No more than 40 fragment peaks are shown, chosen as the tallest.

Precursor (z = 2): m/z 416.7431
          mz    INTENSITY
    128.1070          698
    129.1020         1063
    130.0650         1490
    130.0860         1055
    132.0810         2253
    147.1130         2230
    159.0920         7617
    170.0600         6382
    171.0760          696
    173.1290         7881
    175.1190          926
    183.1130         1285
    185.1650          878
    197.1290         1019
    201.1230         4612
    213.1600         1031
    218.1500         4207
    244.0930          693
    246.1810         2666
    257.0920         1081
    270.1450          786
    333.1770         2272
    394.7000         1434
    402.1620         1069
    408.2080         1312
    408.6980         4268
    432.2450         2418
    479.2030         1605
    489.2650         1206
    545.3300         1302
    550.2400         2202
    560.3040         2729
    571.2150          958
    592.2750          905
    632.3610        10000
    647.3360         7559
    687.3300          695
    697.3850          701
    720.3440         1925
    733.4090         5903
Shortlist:
1. VTSLVDAK - 99%
PTMs: none
Molecular formula: C36H65N9O13
Precursor error: +1.8 ppm
Cleavages seen: 7 of 7
Species: Mytilus galloprovincialis
Fragment assignments: y6 (632.36); a2 (173.13); y7 (733.41); b2 (201.12); y2 (218.15); y4 (432.25); y3 (333.18); y1 (147.11); y5 (545.33); b2-18 (183.11); y1-18 (129.10); y1-17 (130.09); internal-LV (213.16); internal-LV-28 (185.17); b3-18 (270.15)

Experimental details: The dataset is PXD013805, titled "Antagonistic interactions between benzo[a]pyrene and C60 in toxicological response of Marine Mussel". The origin of the sample is Mytilus galloprovincialis. Sample conditions: material: digestive gland. Digest: trypsin. MS instrument: LTQ Orbitrap Velos.